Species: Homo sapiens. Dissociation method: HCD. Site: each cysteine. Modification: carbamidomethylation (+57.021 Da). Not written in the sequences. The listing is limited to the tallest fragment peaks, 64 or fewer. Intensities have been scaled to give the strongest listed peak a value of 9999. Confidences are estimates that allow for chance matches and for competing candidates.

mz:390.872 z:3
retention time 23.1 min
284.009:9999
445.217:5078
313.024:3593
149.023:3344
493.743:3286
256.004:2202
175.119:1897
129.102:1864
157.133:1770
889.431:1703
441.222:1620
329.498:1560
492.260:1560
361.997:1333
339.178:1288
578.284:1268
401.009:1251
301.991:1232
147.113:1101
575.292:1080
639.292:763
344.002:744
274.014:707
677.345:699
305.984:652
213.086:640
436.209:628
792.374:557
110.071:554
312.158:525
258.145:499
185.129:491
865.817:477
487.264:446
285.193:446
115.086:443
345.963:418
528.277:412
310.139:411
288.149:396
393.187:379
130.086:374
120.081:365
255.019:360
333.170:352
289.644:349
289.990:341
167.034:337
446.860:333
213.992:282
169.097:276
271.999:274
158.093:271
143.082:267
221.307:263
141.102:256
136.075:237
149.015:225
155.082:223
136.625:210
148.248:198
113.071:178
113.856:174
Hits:
1. LAPPDVHHER 99%
Protein match: Zinc transporter 7 (SLC30A7, Q8NEW0) | Position in protein: 131-140 | Organism: Homo sapiens | Precursor neutral mass: 1169.594 Da | Order not shown by the fragments: L1-A2, H8-E9
Peak annotations: 175.119 = y1 +R | 441.222 = y3 +HE | 578.284 = y4 +H | 289.644 = y4^2 | 677.345 = y5 +V | 339.178 = y5^2 | 792.374 = y6 +D | 889.431 = y7 +P | 445.217 = y7^2 | 493.743 = y8^2 +P | 329.498 = y8^3 | 185.129 = b2 +LA | 158.093 = y1-17 | 436.209 = y7-18^2 | 157.133 = a2 | 310.139 = internal PPD | 312.158 = internal PDV | 110.071 = immonium H